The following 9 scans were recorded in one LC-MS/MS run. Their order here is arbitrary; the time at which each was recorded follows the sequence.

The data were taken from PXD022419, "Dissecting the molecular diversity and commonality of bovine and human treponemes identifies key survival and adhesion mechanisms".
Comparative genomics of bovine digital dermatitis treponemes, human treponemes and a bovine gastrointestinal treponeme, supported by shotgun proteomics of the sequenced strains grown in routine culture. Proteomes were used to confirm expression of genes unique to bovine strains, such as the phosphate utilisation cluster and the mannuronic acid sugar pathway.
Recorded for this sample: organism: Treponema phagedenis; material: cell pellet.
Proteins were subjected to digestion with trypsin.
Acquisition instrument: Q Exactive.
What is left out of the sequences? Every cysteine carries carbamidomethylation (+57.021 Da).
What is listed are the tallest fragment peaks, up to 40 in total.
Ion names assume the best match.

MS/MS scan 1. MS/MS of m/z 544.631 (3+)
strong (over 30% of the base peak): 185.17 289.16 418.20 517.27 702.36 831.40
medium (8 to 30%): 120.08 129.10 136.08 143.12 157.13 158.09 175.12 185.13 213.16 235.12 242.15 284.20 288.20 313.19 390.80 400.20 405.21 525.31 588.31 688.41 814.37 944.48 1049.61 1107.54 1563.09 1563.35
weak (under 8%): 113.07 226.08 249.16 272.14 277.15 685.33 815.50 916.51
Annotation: y4 = 418.20, y8 = 831.40, y5 = 517.27, y7 = 702.36, y3 = 289.16, a2 = 185.17, imm. Y = 136.08, y6 = 588.31, b2 = 213.16, b6 = 688.41, int. AL-CO = 157.13, b3 = 284.20, y8-NH3 = 814.37, y10 = 1107.54, int. ALQ = 313.19, y9 = 944.48, int. AL = 185.13, y1-NH3 = 158.09, int. LQY = 405.21, y1 = 175.12, int. LQ = 242.15, y4-H2O = 400.20, y7-NH3 = 685.33, int. YI = 277.15, int. YI-CO = 249.16, y3-NH3 = 272.14
ID: LVALQYIENAVEGGR, 0.99
Elution time: 72.8 minutes

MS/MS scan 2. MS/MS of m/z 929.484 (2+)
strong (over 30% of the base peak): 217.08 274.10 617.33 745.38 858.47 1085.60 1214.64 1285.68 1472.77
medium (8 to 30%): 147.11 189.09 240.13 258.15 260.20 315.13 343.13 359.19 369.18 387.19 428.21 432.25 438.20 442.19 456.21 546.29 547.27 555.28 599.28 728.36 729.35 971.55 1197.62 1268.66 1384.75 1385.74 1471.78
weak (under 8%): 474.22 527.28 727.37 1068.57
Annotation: y12 = 1285.68, b3 = 274.10, y8 = 858.47, y11 = 1214.64, y6 = 617.33, y7 = 745.38, y10 = 1085.60, b2 = 217.08, y5 = 546.29, a4 = 359.19, y7-NH3 = 728.36, y2 = 260.20, y14 = 1471.78, y4 = 432.25, y9 = 971.55, y13 = 1384.75, y12-NH3 = 1268.66, b5-H2O = 456.21, y11-NH3 = 1197.62, a2 = 189.09, b4-H2O = 369.18, int. GLS = 258.15, int. GLS-H2O = 240.13, b4 = 387.19, int. AEN = 315.13, int. AENI = 428.21, b6-H2O = 555.28, y1 = 147.11, y7-H2O = 727.37, b5 = 474.22, y10-NH3 = 1068.57
ID: SEGLSVAENILQANGDIK, 0.99
Elution time: 62.0 minutes

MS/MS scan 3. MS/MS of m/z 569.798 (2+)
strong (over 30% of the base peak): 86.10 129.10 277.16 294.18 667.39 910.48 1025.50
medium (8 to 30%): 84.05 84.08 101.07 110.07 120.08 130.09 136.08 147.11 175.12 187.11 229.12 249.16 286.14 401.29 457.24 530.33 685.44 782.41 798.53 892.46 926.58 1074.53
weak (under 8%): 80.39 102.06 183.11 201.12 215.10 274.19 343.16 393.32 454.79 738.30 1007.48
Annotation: imm. L/I = 86.10, y8 = 910.48, y9 = 1025.50, y5 = 667.39, y1 = 175.12, y4 = 530.33, imm. H = 110.07, y6 = 782.41, y3 = 401.29, y8-H2O = 892.46, b2 = 229.12, imm. E-H2O = 84.05, b3 = 286.14, a2 = 201.12, b7 = 738.30, imm. E = 102.06
ID: IDGADHELIR, 0.99
Elution time: 29.4 minutes

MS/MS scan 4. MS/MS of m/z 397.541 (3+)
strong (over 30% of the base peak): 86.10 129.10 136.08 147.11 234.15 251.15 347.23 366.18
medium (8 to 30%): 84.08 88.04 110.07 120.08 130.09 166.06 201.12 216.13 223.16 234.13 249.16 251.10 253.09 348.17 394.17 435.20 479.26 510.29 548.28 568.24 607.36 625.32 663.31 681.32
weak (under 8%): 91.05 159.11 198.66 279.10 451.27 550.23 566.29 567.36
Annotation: imm. Y = 136.08, y2 = 234.15, imm. L/I = 86.10, b3 = 366.18, b2 = 251.15, y3 = 347.23, y1 = 147.11, y1-H2O = 129.10, imm. K-NH3 = 84.08, b6 = 681.32, y1-NH3 = 130.09, b4 = 479.26, imm. D = 88.04, imm. H = 110.07, y2-H2O = 216.13, int. HD = 253.09, y4 = 510.29, b5-H2O = 548.28, int. LS = 201.12, int. DY-CO = 251.10, y5 = 625.32, b3-H2O = 348.17, a2 = 223.16, b6-H2O = 663.31, b5 = 566.29, int. DY = 279.10, a4 = 451.27
ID: LHDLSDYISK, 0.99
Elution time: 41.3 minutes

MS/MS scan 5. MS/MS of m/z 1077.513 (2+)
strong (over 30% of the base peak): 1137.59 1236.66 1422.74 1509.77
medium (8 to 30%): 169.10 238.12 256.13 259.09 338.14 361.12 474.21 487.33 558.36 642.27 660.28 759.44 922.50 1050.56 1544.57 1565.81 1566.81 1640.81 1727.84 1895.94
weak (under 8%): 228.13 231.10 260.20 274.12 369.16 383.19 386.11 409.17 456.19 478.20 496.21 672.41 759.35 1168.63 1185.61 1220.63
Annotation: y10 = 1137.59, y11 = 1236.66, y13 = 1509.77, y12 = 1422.74, int. PAS = 256.13, y8 = 922.50, y7 = 759.44, y15 = 1727.84, int. PAS-H2O = 238.12, int. PA = 169.10, y14 = 1640.81, b2 = 259.09, int. PASMS = 474.21, y9 = 1050.56, y17 = 1895.94, int. PASMSW = 660.28, b3-H2O = 338.14, y5 = 558.36, y4 = 487.33, int. NL = 228.13, b5-H2O = 496.21, y6 = 672.41, b4-H2O = 409.17, y2 = 260.20, a2 = 231.10, int. SW = 274.12
ID: EEPASMSWVSQYSNANLIK, 0.99
Elution time: 63.8 minutes

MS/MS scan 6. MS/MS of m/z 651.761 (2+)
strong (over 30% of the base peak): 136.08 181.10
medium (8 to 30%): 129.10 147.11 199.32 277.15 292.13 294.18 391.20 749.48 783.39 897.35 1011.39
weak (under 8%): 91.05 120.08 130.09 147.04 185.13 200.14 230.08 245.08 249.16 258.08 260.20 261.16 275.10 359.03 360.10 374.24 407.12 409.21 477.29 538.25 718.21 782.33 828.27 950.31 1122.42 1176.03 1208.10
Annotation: imm. Y = 136.08, y2 = 294.18, y8 = 1011.39, y1-H2O = 129.10, y1 = 147.11, y2-NH3 = 277.15, b2 = 292.13, y3-H2O = 391.20, y7 = 897.35, b2-NH3 = 275.10, y1-NH3 = 130.09, y9-NH3 = 1122.42, y6 = 782.33, y3 = 409.21, y4 = 538.25, int. DE = 245.08, int. DED = 360.10, imm. F = 120.08, int. ND = 230.08
ID: YQNDEDEDFK, 0.99
Elution time: 27.6 minutes

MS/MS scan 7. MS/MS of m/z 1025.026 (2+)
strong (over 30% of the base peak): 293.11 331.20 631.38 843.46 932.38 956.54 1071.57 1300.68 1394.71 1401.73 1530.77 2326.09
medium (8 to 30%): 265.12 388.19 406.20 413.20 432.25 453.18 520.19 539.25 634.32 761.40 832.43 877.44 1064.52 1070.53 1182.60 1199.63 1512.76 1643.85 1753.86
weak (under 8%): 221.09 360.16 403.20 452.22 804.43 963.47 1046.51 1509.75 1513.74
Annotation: y7 = 843.46, y13 = 1530.77, y12 = 1401.73, y8 = 956.54, y11 = 1300.68, y9 = 1071.57, b2 = 293.11, y5 = 631.38, y10 = 1199.63, b3 = 406.20, y14 = 1643.85, a2 = 265.12, y13-H2O = 1512.76, y10-NH3 = 1182.60, b3-H2O = 388.19, y13-NH3 = 1513.74
ID: EYLIETTQDIPDTLIER, 0.99
Further peaks fit a co-eluting peptide: YGLSYYPSLDCPFDPNLHEAVAMTPSK [z=3] - b2 = 221.09, y3 = 331.20, y4 = 432.25, y6 = 634.32, y8 = 804.43, y10 = 1070.53, y13 = 1394.71, y14 = 1509.75, y16 = 1753.86, y21 = 2326.09
Elution time: 66.6 minutes

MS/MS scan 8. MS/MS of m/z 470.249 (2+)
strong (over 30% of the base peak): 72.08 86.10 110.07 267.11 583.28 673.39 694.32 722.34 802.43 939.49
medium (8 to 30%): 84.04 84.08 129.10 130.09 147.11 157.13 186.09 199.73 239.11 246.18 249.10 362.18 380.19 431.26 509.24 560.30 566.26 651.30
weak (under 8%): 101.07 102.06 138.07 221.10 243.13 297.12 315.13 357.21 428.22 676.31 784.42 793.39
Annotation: imm. H = 110.07, b2 = 267.11, imm. L/I = 86.10, b6 = 694.32, imm. V = 72.08, prec = 939.49, y7 = 802.43, y6 = 673.39, y1 = 147.11, y1-H2O = 129.10, imm. K-NH3 = 84.08, y1-NH3 = 130.09, b4 = 509.24, a2 = 239.11, imm. E-H2O = 84.04, y4 = 431.26, y2 = 246.18, b5 = 566.26, b2-H2O = 249.10, b3-H2O = 362.18, y5 = 560.30, b3 = 380.19, int. GQ = 186.09, int. LEGQ = 428.22, imm. Q = 101.07, int. EL = 243.13, int. EGQ = 315.13, int. EGQ-H2O = 297.12, imm. E = 102.06, y7-H2O = 784.42, y3-NH3 = 357.21, b6-H2O = 676.31, b7 = 793.39
ID: HELEGQVK, 0.99
Elution time: 15.8 minutes

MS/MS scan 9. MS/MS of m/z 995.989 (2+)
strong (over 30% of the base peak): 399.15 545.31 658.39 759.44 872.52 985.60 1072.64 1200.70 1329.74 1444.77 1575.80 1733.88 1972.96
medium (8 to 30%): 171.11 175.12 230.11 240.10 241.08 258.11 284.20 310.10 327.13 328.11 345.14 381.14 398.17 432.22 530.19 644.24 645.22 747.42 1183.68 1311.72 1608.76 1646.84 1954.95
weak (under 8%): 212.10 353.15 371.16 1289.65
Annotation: y12 = 1444.77, y9 = 1072.64, y7 = 872.52, y11 = 1329.74, y10 = 1200.70, y6 = 759.44, y15 = 1733.88, y13 = 1575.80, y8 = 985.60, b4-NH3 = 399.15, y5 = 658.39, y4 = 545.31, y3 = 432.22, y14 = 1646.84, b3-NH3 = 328.11, b2 = 258.11, y1 = 175.12, y11-H2O = 1311.72, y10-NH3 = 1183.68, b4-H2O = 398.17, b6-H2O = 644.24, b6-NH3 = 645.22, b2-H2O = 240.10, a2 = 230.11, b3-H2O = 327.13, b3 = 345.14, b5-NH3 = 530.19, b2-NH3 = 241.08
ID: QESAMDEQSILTLIQER, 0.99
Elution time: 70.5 minutes